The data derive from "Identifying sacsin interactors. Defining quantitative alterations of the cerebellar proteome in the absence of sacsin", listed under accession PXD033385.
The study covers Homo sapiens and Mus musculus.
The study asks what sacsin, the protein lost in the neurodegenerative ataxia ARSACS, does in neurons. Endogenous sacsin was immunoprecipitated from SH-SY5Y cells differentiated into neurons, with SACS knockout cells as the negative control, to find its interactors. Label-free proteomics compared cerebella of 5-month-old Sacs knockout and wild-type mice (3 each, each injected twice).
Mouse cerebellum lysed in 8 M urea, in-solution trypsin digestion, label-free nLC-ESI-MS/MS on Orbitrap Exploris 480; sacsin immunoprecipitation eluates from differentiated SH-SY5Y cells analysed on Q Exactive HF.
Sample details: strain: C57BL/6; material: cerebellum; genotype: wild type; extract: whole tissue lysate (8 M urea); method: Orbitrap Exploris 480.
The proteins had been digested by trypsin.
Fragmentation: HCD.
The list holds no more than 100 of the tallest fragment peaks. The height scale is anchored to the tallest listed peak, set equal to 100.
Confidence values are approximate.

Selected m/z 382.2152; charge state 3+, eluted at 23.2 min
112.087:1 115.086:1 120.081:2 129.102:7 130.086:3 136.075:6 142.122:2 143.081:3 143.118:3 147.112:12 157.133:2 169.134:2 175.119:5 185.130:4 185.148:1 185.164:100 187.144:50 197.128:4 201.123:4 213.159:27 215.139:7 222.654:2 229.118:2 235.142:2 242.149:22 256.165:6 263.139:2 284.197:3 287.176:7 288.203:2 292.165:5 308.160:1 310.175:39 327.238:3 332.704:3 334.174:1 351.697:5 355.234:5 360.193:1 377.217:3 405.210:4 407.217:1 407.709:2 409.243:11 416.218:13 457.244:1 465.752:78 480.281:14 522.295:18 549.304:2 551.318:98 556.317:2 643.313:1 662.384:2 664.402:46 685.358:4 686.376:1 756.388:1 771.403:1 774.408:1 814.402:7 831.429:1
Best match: TLVEEERLR
ID confidence: 0.99
Close rivals: none
PTMs: none
Chemical formula: C48H85N15O17
Calculated mass: 1143.6248 Da
Error: -0.9 ppm
Backbone bonds with an ion: 8 of 8
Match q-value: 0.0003
Measured neutral mass: 1143.624 Da
Stretches of unproven order: none
Peaks accounted for: 112.087 imm R-NH3 | 175.119 y1 | 187.144 a2 | 197.128 b2-H2O | 215.139 b2 | 222.654 y3++ | 287.176 y4++ | 288.203 y2 | 351.697 y5++ | 407.217 y6-H2O++ | 407.709 y6-NH3++ | 416.218 y6++ | 457.244 y7-NH3++ | 465.752 y7++ | 522.295 y8++ | 556.317 y4-NH3 | 685.358 y5-NH3 | 814.402 y6-NH3 | 831.429 y6